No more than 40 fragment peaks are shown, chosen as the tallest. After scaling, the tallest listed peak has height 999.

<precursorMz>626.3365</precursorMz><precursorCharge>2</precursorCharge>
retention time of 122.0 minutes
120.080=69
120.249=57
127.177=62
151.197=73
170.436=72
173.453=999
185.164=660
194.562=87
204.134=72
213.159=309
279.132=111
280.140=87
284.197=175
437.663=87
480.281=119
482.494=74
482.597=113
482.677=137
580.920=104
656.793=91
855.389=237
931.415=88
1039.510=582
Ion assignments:
ion	m/z
a2	185.164
y2	204.134
b2	213.159
b3	284.197
y4	480.281
y7	855.389
y9	1039.510
Top candidate: LVALC[Carboxymethyl]DVLYGK (99%)
PTMs: carboxymethylation on C5; Error: +0.3 ppm; Bond coverage: 5 of 10; Protein: ADP-ribosyl cyclase/cyclic ADP-ribose hydrolase 2 (Bst1, Q64277); Residues: 119-129; Measured neutral mass: 1250.658 Da; Order taken from the database: L1-V2, C5-V7, L8-Y9, G10-K11

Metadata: Sample: Mus musculus. Digest: trypsin. Acquisition was done on Orbitrap Fusion.